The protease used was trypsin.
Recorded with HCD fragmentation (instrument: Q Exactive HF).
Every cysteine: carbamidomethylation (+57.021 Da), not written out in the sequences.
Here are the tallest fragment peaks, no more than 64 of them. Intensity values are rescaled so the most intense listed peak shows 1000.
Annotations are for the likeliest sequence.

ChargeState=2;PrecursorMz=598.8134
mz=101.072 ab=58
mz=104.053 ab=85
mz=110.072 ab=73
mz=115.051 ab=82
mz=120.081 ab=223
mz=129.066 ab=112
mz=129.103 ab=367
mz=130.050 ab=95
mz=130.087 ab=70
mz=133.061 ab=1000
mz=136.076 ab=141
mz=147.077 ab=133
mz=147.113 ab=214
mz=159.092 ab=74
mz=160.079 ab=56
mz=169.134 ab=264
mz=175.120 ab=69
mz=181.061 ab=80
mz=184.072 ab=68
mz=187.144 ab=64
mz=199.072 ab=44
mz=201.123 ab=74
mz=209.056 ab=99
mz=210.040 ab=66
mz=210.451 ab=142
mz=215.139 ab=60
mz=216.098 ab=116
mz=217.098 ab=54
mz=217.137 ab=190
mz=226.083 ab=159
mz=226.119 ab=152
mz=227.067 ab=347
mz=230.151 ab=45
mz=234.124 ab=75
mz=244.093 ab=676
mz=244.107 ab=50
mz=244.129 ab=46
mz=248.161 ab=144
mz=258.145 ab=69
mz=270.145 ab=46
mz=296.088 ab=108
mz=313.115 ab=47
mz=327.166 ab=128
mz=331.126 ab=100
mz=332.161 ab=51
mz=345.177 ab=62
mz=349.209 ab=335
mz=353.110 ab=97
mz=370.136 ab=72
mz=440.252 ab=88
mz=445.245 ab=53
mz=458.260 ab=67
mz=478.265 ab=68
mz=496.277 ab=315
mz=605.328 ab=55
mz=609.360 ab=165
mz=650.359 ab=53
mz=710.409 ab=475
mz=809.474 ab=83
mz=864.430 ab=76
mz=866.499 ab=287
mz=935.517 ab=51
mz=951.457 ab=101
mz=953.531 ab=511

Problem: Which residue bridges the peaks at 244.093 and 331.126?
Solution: The separation is 87.033, consistent with serine (S) at residue mass 87.032.

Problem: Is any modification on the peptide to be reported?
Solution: No.

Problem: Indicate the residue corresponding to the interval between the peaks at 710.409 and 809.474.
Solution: The residue matching the gap of 99.065 is valine (V), residue mass 99.068.

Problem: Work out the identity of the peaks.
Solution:
101.07: imm. Q
120.08: imm. F
129.10: y1-H2O
130.09: y1-NH3
147.11: y1
187.14: int TL-CO
201.12: int VT
215.14: int TL
216.10: a2
226.08: b2-H2O
226.12: int SGV-H2O
227.07: b2-NH3
230.15: y2-H2O
244.09: b2
244.13: int SGV
248.16: y2
258.15: int GVT
313.12: b3-H2O
331.13: b3
345.18: int SGVT
349.21: y3
370.14: b4-H2O
478.27: y4-H2O
496.28: y4
609.36: y5
710.41: y6
809.47: y7
866.50: y8
935.52: y9-H2O
953.53: y9

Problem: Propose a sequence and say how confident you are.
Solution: DQSGVTLFTTK [0.99]

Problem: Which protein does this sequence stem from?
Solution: Peptidyl-glycine alpha-amidating monooxygenase B-like isoform X1 (LOC116290559, A0A6P8HEP5, Actinia tenebrosa), residues 178 to 188.